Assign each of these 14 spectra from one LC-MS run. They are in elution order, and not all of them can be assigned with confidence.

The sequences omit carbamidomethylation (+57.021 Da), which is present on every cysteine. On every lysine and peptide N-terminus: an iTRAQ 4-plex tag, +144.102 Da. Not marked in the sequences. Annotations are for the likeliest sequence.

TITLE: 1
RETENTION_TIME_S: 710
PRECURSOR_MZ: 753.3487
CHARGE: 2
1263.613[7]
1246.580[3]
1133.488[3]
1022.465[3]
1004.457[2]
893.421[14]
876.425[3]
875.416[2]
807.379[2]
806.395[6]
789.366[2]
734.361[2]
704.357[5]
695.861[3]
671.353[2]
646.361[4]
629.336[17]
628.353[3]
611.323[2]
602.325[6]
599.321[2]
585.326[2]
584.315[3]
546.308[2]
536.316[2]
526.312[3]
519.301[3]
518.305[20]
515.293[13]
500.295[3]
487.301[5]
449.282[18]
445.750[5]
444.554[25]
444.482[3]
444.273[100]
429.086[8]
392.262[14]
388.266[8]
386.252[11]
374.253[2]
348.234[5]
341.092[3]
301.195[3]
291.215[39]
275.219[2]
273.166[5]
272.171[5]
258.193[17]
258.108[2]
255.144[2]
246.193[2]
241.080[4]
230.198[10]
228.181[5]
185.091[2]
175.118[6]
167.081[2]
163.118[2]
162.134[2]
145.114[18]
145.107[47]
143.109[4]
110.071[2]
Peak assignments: a1 at 230.198 | b1 at 258.193 | y1 at 291.215 | y2-H2O at 374.253 | b2 at 386.252 | y2 at 392.262 | y3 at 449.282 | a3 at 487.301 | b3 at 515.293 | y4-H3PO4 at 518.305 | b4-H2O at 584.315 | b4 at 602.325 | y5-H3PO4 at 646.361 | p-H3PO4++ at 704.357 | y6-H3PO4 at 806.395 | y7-H3PO4 at 893.421 | y8-H3PO4 at 1022.465
Best candidate: IQESCQS[Phospho]GTK (0.95)
Formula: C52[13C]6H101N16[15N]2O24PS; Theoretical neutral mass: 1504.6836 Da; Precursor mass error: -0.5 ppm; Precursor neutral mass: 1504.683 Da; Order not shown by the fragments: C5-S7

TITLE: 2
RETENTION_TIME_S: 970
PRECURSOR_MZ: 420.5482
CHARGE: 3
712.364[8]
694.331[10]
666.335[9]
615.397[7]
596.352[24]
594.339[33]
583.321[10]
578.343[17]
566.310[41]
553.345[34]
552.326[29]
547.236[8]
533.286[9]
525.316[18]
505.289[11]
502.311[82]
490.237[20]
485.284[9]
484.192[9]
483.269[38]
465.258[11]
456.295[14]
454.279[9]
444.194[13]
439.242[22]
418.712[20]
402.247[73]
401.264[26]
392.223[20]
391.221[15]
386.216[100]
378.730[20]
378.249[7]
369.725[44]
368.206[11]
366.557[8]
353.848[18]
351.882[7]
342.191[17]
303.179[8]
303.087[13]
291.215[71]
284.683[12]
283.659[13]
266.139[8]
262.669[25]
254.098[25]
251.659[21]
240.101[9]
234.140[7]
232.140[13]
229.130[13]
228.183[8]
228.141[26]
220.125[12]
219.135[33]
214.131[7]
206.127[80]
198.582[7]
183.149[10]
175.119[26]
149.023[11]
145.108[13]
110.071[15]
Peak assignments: y3-CH4SO++ at 251.659 | y3++ at 283.659 | y1 at 291.215 | b2 at 303.179 | b3-H3PO4 at 386.216 | y2-H2O at 401.264 | y2-NH3 at 402.247 | b4-H3PO4 at 483.269 | b3 at 484.192 | y3-CH4SO at 502.311 | y3 at 566.310 | b5-H3PO4 at 596.352 | y4-CH4SO at 615.397 | a5 at 666.335 | b5 at 694.331
Best candidate: GTT[Phospho]PLM[Oxidation]QK (0.98)
Formula: C45[13C]6H91N12[15N]2O18PS; Theoretical neutral mass: 1258.6236 Da; Precursor mass error: -0.7 ppm; Precursor neutral mass: 1258.623 Da; Order not shown by the fragments: G1-T2, P4-L5, M6-Q7

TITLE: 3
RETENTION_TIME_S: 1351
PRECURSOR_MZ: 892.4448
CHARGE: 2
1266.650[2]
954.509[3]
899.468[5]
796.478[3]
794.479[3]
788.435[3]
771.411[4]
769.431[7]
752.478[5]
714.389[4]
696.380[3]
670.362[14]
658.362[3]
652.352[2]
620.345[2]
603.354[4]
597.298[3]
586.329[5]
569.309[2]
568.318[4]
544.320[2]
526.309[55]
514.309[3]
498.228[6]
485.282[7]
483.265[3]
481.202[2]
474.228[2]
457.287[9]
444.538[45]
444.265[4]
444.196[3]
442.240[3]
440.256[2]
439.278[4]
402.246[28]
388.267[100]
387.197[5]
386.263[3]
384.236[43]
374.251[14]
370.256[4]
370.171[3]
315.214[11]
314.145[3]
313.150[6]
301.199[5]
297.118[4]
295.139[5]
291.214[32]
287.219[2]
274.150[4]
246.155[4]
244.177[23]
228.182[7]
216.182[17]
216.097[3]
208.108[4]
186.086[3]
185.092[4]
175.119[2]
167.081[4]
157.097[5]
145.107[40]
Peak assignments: int(VG) at 157.097 | int(SP-H2O) at 167.081 | int(SP) at 185.092 | int(QG) at 186.086 | int(SQ) at 216.097 | a1 at 216.182 | b1 at 244.177 | a2 at 287.219 | y1 at 291.214 | int(PSQ-H2O) at 295.139 | int(PSQ) at 313.150 | int(QGQ) at 314.145 | b2 at 315.214 | int(PSQG) at 370.171 | y2-H2O at 370.256 | a3 at 374.251 | b3-H2O at 384.236 | y2 at 388.267 | b3 at 402.246 | y3-H3PO4 at 457.287 | int(PSQGQ) at 498.228 | y4-H3PO4 at 544.320 | b5-H2O at 568.318 | b5 at 586.329 | int(PSQGQV) at 597.298 | b6-H2O at 696.380 | b6 at 714.389 | b7 at 771.411 | b8 at 899.468
Best candidate: VASPSQGQVGSSS[Phospho]PK (0.90)
Formula: C66[13C]6H123N20[15N]2O28P; Theoretical neutral mass: 1782.8757 Da; Precursor mass error: -0.4 ppm; Precursor neutral mass: 1782.875 Da; Order not shown by the fragments: P4-S5, V9-S13

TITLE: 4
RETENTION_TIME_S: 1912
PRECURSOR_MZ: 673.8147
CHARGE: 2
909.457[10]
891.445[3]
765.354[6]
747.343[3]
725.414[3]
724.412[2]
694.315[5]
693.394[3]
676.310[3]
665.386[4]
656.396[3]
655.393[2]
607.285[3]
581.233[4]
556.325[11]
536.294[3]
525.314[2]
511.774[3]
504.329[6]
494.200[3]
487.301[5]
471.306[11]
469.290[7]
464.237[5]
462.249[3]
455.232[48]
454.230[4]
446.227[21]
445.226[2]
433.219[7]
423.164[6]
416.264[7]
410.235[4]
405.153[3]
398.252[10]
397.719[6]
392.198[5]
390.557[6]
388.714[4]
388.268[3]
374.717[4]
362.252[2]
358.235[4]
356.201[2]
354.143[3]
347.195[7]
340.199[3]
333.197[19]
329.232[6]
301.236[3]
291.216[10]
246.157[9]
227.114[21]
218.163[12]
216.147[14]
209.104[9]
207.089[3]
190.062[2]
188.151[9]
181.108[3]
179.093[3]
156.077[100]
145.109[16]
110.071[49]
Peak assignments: Imm-H at 110.071 | cleaved tag at 145.109 | y1 at 156.077 | a1 at 188.151 | y2-H2O at 209.104 | b1 at 216.147 | y2 at 227.114 | a2 at 301.236 | b2 at 329.232 | y3 at 340.199 | b6-H3PO4++ at 347.195 | int(HTD) at 354.143 | a3 at 388.268 | b7-H3PO4++ at 397.719 | b3-H2O at 398.252 | b3 at 416.264 | b4-H2O at 469.290 | b4 at 487.301 | b9-H3PO4++ at 511.774 | b5-H3PO4 at 556.325 | b8-H3PO4 at 909.457
Best candidate: ALSAS[Phospho]HTDLAH (0.75) / ALSASHT[Phospho]DLAH (0.25)
The fragments leave the site open.
Precursor neutral mass: 1345.615 Da

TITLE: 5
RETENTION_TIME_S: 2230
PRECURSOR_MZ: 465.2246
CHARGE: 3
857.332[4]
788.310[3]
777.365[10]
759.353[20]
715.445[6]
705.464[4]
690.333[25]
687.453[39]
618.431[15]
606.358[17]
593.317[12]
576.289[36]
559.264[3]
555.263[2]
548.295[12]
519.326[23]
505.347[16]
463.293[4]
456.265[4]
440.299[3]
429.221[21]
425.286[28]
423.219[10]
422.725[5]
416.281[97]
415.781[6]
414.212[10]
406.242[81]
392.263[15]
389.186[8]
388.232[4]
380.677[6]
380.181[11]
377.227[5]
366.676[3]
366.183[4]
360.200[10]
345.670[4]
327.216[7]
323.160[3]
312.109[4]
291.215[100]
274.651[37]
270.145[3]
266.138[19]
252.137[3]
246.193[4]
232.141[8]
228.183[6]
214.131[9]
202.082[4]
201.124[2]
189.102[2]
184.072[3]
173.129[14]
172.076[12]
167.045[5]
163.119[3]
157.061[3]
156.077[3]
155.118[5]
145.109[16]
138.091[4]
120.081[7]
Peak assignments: Imm-F at 120.081 | cleaved tag at 145.109 | b1 at 232.141 | y1 at 291.215 | b2 at 360.200 | y2-H2O at 388.232 | y2 at 406.242 | b3-H3PO4 at 429.221 | y3 at 519.326 | b4-H3PO4 at 576.289 | y4 at 606.358 | b5-H3PO4 at 690.333 | b6-H3PO4 at 777.365 | b5 at 788.310 | b6-H2O at 857.332
Best candidate: SQS[Phospho]FNSIDK (0.99)
Formula: C51[13C]6H93N14[15N]2O22P; Theoretical neutral mass: 1392.6530 Da; Precursor mass error: -0.7 ppm; Precursor neutral mass: 1392.652 Da; Order not shown by the fragments: S3-N5

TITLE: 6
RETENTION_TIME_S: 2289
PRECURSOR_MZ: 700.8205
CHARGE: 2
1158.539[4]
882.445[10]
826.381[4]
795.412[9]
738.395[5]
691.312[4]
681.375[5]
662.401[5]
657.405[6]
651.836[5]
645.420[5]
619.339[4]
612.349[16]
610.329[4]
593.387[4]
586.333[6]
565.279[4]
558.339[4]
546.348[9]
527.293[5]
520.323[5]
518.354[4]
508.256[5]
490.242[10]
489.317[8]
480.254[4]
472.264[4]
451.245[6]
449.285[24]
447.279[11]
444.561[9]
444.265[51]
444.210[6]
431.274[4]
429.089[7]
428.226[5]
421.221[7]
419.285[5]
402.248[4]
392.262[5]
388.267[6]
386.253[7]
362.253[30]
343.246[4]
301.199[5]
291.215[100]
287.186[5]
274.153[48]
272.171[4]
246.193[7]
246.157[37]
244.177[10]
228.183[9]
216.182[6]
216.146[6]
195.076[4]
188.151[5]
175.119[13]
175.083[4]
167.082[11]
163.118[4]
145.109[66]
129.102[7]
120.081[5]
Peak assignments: Imm-F at 120.081 | cleaved tag at 145.109 | a1 at 246.157 | b1 at 274.153 | y1 at 291.215 | y2 at 362.253 | b2 at 421.221 | y3-H2O at 431.274 | y3 at 449.285 | a3 at 480.254 | b3-H2O at 490.242 | b3 at 508.256 | b4 at 565.279 | y4 at 612.349 | p-H3PO4++ at 651.836 | y5-H3PO4 at 681.375 | b6-H3PO4 at 691.312 | y6-H3PO4 at 738.395 | y7-H3PO4 at 795.412 | y8-H3PO4 at 882.445
Best candidate: EFSGGS[Phospho]YSAK (0.99)
Formula: C53[13C]6H90N13[15N]2O22P; Theoretical neutral mass: 1399.6264 Da; Precursor mass error: +0.0 ppm; Precursor neutral mass: 1399.626 Da; Order not shown by the fragments: G5-S6

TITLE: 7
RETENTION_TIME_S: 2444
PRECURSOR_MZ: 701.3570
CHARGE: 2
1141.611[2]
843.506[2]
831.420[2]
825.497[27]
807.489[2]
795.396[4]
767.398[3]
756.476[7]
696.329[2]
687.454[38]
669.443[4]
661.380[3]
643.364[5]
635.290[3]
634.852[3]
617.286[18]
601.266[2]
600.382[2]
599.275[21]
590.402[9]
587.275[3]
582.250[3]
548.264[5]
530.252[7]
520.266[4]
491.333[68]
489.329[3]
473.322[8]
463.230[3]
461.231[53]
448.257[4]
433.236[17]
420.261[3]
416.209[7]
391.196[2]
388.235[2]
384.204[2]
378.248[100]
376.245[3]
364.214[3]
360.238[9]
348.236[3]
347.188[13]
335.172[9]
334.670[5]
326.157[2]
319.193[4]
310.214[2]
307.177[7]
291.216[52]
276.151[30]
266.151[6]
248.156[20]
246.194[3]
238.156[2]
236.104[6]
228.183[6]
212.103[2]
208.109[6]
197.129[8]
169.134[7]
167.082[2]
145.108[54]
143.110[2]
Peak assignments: cleaved tag at 145.108 | int(PV-CO) at 169.134 | int(PV) at 197.129 | a1 at 248.156 | b1 at 276.151 | y1 at 291.216 | int(PVL) at 310.214 | a2 at 319.193 | b2 at 347.188 | y2-H2O at 360.238 | y2 at 378.248 | a3 at 433.236 | b3 at 461.231 | y3-H2O at 473.322 | y3 at 491.333 | a4 at 520.266 | b4-H2O at 530.252 | b4 at 548.264 | y4 at 590.402 | b5-H3PO4 at 617.286 | y5-H2O at 669.443 | y5 at 687.454 | y6-H3PO4 at 756.476 | y7-H3PO4 at 843.506
Best candidate: MANSS[Phospho]PVLSK (0.99)
Formula: C51[13C]6H101N14[15N]2O20PS; Theoretical neutral mass: 1400.6978 Da; Precursor mass error: +1.1 ppm; Precursor neutral mass: 1400.699 Da; Order not shown by the fragments: none

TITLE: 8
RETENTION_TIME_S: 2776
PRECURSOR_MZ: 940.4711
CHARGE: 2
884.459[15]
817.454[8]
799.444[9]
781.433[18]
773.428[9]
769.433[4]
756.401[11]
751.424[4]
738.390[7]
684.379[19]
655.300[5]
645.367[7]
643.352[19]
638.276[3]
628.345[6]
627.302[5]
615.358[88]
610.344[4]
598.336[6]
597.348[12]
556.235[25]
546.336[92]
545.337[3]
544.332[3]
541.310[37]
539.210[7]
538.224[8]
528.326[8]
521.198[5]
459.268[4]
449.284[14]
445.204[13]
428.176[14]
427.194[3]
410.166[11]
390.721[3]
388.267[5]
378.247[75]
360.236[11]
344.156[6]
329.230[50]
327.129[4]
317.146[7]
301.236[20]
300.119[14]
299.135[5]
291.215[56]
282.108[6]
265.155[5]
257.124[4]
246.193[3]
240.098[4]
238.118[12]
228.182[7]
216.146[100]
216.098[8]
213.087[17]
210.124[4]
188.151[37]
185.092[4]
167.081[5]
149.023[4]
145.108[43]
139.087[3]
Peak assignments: cleaved tag at 145.108 | int(PS-H2O) at 167.081 | int(PS) at 185.092 | a1 at 188.151 | int(PD) at 213.087 | int(SQ) at 216.098 | b1 at 216.146 | int(QQ) at 257.124 | int(PDS-H2O) at 282.108 | y1 at 291.215 | int(PDS) at 300.119 | a2 at 301.236 | b2 at 329.230 | int(SQQ) at 344.156 | y2-H2O at 360.236 | y2 at 378.247 | int(PDSQ) at 428.176 | y3 at 449.284 | y4-H2O at 528.326 | b4 at 541.310 | y4 at 546.336 | int(PDSQQ) at 556.235 | y5-H3PO4 at 615.358 | b5 at 628.345 | int(PDSQQV) at 655.300 | b6-H2O at 738.390 | b6 at 756.401 | y7-H3PO4 at 799.444 | b7 at 884.459
Best candidate: ALPDSQQVPSS[Phospho]PASK (0.95)
Formula: C72[13C]6H131N20[15N]2O29P; Theoretical neutral mass: 1878.9332 Da; Precursor mass error: -2.9 ppm; Precursor neutral mass: 1878.928 Da; Order not shown by the fragments: P3-D4, V8-S11

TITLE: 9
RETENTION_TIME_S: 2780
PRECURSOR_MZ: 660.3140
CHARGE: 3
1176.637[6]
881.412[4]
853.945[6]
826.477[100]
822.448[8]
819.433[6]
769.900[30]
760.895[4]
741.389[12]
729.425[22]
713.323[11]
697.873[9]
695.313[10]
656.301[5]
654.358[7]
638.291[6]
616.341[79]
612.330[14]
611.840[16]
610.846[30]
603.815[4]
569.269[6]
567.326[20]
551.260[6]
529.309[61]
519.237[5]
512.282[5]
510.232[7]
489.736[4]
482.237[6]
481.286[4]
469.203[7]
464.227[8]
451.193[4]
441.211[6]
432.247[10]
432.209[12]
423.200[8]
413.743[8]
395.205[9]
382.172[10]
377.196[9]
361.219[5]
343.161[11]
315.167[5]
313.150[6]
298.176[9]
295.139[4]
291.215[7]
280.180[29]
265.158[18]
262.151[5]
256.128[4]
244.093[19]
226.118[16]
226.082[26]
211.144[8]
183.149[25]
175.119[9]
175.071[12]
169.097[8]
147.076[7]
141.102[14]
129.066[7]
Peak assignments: y1 at 175.119 | int(SPA) at 256.128 | y2 at 262.151 | y5++ at 265.158 | int(PIS) at 298.176 | y3 at 361.219 | y8++ at 413.743 | y5-NH3 at 512.282 | y5 at 529.309 | y6 at 616.341 | y7 at 729.425 | y8 at 826.477
Best candidate: SS[Phospho]SVGSSSSYPISPAVSR (0.20) / SSS[Phospho]VGSSSSYPISPAVSR (0.15) / SSSVGS[Phospho]SSSYPISPAVSR (0.15) / SSSVGSS[Phospho]SSYPISPAVSR (0.10)
The fragments leave the site open.
Precursor neutral mass: 1977.920 Da

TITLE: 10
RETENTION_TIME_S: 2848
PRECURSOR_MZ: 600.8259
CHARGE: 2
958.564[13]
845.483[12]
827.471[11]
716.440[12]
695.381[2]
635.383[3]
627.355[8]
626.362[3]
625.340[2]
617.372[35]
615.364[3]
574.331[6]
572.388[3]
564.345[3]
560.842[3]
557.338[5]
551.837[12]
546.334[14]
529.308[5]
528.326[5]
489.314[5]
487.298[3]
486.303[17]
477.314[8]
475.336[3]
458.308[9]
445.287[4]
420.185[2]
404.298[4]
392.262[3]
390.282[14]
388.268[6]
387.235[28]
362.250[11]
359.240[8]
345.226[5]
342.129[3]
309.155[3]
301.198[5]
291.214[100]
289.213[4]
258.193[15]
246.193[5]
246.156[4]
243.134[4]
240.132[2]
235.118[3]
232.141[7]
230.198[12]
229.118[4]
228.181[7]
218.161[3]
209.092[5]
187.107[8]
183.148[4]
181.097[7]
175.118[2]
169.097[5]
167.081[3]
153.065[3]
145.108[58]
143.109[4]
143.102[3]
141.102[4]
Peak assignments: cleaved tag at 145.108 | int(SV-H2O) at 169.097 | int(SV) at 187.107 | int(EV) at 229.118 | a1 at 230.198 | b1 at 258.193 | y1 at 291.214 | a2 at 359.240 | b2 at 387.235 | y2 at 390.282 | a3 at 458.308 | y3 at 477.314 | b3 at 486.303 | y4-H3PO4 at 546.334 | p-H3PO4++ at 551.837 | b4 at 557.338 | y5-H3PO4 at 617.372 | b5-H3PO4 at 626.362 | y6-H3PO4 at 716.440 | y7-H3PO4 at 845.483
Best candidate: IEVAS[Phospho]SVK (0.95)
Formula: C44[13C]6H90N11[15N]2O18P; Theoretical neutral mass: 1199.6406 Da; Precursor mass error: -2.8 ppm; Precursor neutral mass: 1199.637 Da; Order not shown by the fragments: none

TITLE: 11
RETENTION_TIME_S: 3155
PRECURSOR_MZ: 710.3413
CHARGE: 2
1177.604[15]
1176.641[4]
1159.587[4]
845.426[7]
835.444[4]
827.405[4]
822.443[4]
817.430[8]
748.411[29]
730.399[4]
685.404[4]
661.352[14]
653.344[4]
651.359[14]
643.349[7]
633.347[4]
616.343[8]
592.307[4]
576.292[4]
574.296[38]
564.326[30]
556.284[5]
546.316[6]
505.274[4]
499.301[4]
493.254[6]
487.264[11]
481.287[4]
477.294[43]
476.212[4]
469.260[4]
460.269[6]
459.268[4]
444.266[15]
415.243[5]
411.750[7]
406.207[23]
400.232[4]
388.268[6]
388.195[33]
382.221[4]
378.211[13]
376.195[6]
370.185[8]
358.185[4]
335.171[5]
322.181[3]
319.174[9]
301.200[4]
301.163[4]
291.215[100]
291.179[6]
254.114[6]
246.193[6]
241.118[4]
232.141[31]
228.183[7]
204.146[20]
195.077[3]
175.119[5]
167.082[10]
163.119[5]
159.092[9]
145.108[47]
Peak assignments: cleaved tag at 145.108 | Imm-W at 159.092 | a1 at 204.146 | b1 at 232.141 | a2 at 291.179 | y1 at 291.215 | b2-H2O at 301.163 | b2 at 319.174 | a3 at 378.211 | b3-H2O at 388.195 | b3 at 406.207 | y2-NH3 at 460.269 | y2 at 477.294 | b4-H2O at 487.264 | b4 at 505.274 | y3-H2O at 546.316 | y3 at 564.326 | b5-H3PO4 at 574.296 | y4-H2O at 633.347 | y4 at 651.359 | p-H3PO4++ at 661.352 | y5-H2O at 730.399 | y5 at 748.411 | y6-H3PO4 at 817.430
Best candidate: SSSVS[Phospho]PSSWK (0.99)
Formula: C53[13C]6H95N14[15N]2O22P; Theoretical neutral mass: 1418.6686 Da; Precursor mass error: -0.4 ppm; Precursor neutral mass: 1418.668 Da; Order not shown by the fragments: none

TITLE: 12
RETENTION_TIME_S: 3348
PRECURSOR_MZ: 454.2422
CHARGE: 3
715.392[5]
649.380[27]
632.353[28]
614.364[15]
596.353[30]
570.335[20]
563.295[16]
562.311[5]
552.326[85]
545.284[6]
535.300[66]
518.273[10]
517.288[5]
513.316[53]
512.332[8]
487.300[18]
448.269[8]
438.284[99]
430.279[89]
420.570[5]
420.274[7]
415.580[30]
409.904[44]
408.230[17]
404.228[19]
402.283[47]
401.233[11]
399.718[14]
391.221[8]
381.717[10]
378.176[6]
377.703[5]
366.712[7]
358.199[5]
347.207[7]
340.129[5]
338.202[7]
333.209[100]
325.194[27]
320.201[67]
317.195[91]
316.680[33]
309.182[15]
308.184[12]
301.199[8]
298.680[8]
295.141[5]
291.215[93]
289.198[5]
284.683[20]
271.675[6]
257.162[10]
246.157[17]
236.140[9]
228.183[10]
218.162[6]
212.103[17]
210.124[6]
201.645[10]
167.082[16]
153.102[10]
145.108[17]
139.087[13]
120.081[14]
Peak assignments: Imm-F at 120.081 | cleaved tag at 145.108 | int(PN) at 212.103 | a1 at 218.162 | b1 at 246.157 | a2 at 289.198 | y1 at 291.215 | y4-NH3++ at 316.680 | b2 at 317.195 | y4++ at 325.194 | y5-H3PO4++ at 366.712 | a3 at 402.283 | y2-H2O at 420.274 | b3 at 430.279 | y2 at 438.284 | b4-H2O at 513.316 | y3-NH3 at 535.300 | y3 at 552.326 | b5-H3PO4 at 614.364 | y4-NH3 at 632.353 | y4 at 649.380
Best candidate: TAITT[Phospho]PNFK (0.55) / TAIT[Phospho]TPNFK (0.45)
The fragments leave the site open.
Precursor neutral mass: 1359.705 Da

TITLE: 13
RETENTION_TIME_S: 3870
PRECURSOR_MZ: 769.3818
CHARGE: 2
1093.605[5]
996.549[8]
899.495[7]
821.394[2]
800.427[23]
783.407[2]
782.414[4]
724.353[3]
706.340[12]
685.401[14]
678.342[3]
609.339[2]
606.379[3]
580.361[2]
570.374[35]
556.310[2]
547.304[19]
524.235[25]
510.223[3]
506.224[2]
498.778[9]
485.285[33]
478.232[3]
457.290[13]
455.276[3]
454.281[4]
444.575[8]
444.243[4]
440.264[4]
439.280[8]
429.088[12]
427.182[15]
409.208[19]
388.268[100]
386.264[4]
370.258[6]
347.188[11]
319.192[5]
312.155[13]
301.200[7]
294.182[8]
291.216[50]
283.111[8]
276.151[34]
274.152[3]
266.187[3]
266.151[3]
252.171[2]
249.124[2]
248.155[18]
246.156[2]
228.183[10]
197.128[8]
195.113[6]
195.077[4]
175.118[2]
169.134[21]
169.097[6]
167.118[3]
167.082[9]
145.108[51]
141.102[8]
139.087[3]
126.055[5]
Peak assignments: int(AP-CO) at 141.102 | int(PP-CO) at 167.118 | int(AP) at 169.097 | int(PV-CO) at 169.134 | int(PP) at 195.113 | int(PV) at 197.128 | a1 at 248.155 | int(APP) at 266.151 | b1 at 276.151 | y1 at 291.216 | int(PPV) at 294.182 | int(PVD) at 312.155 | a2 at 319.192 | b2 at 347.188 | y2-H2O at 370.258 | y2 at 388.268 | int(PPVD) at 409.208 | int(PVDD) at 427.182 | b3 at 444.243 | y3-H3PO4 at 457.290 | y8-H3PO4++ at 498.778 | int(PPVDD) at 524.235 | y9-H3PO4++ at 547.304 | y4-H3PO4 at 570.374 | y5-H3PO4 at 685.401 | y6-H3PO4 at 800.427 | y7-H3PO4 at 899.495 | y8-H3PO4 at 996.549 | y9-H3PO4 at 1093.605
Best candidate: MAPPVDDLS[Phospho]PK (0.99)
Formula: C59[13C]6H109N14[15N]2O22PS; Theoretical neutral mass: 1536.7503 Da; Precursor mass error: -0.8 ppm; Precursor neutral mass: 1536.749 Da; Order not shown by the fragments: P4-S9

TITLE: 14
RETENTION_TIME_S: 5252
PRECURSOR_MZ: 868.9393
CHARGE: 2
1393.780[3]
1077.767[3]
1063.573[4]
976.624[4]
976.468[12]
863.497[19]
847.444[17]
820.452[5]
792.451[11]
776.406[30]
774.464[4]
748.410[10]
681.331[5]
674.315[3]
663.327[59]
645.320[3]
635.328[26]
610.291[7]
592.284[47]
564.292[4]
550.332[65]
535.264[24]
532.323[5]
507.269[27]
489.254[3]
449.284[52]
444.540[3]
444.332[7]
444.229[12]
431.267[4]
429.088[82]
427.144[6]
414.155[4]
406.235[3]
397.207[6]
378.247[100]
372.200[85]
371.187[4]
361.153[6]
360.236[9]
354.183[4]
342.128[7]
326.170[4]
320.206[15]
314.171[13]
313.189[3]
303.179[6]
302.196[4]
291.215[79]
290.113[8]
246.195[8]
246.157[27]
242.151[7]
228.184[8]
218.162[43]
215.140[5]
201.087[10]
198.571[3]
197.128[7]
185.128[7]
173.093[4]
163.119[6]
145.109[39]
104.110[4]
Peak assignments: cleaved tag at 145.109 | int(TA) at 173.093 | int(AL) at 185.128 | int(IT-H2O) at 197.128 | int(AE) at 201.087 | int(IT) at 215.140 | a1 at 218.162 | int(GAL) at 242.151 | b1 at 246.157 | y1 at 291.215 | b2 at 303.179 | int(GALA) at 313.189 | int(LAE) at 314.171 | y2-H2O at 360.236 | b3-H3PO4 at 372.200 | y2 at 378.247 | y3 at 449.284 | y4-H2O at 532.323 | b4-H3PO4 at 535.264 | y4 at 550.332 | b5-H3PO4 at 592.284 | b6-H3PO4 at 663.327 | b7-H3PO4 at 776.406 | b8-H3PO4 at 847.444 | y7 at 863.497
Best candidate: TGS[Phospho]YGALAEITASK (0.99)
Formula: C67[13C]6H122N17[15N]2O27P; Theoretical neutral mass: 1735.8637 Da; Precursor mass error: +0.2 ppm; Precursor neutral mass: 1735.864 Da; Order not shown by the fragments: S3-L7, A8-I10

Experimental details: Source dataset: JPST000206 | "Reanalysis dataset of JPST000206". The sample originates from Homo sapiens. The sample: strain: HCT116; material: cells; extract: IMAC phosphopeptide enrichment; itraq mix: metastatic clone (116, 117) and non-metastatic parent clone (114, 115). Proteins were proteolysed with trypsin. Instrument of acquisition: LTQ Orbitrap Velos.